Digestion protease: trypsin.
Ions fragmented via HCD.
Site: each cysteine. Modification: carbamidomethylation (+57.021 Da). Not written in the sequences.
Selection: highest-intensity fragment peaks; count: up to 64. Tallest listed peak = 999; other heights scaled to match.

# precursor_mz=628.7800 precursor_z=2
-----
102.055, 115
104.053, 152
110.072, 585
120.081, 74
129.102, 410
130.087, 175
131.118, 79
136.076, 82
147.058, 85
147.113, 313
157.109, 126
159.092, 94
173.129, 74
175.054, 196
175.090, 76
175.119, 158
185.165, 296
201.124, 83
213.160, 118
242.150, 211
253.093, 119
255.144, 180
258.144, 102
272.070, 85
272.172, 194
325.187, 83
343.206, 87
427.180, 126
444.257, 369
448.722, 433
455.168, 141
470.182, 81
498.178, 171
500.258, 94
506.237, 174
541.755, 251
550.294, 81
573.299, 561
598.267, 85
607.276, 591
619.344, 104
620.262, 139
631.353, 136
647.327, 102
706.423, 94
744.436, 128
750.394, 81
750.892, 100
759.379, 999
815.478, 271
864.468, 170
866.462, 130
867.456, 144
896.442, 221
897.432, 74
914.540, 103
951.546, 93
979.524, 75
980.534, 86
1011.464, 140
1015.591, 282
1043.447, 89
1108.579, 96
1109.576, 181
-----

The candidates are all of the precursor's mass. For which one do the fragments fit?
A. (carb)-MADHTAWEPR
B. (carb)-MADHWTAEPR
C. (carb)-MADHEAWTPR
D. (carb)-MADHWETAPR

Chosen: D ((carb)-MADHWETAPR). Looking at matched b and y ions, we get 10 for A, 11 for B, 10 for C and 13 for D.

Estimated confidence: confident
Assigned peaks:
102.055 imm(E)
104.053 imm(M)
110.072 imm(H)
147.058 a1
157.109 y1-H2O
159.092 imm(W)
175.054 b1
175.119 y1
253.093 int(DH)
255.144 y2-NH3
272.172 y2
343.206 y3
444.257 y4
448.722 y7++
470.182 a4
498.178 b4
506.237 y8++
541.755 y9++
573.299 y5
620.262 prec-NH3++
759.379 y6
896.442 y7
1011.464 y8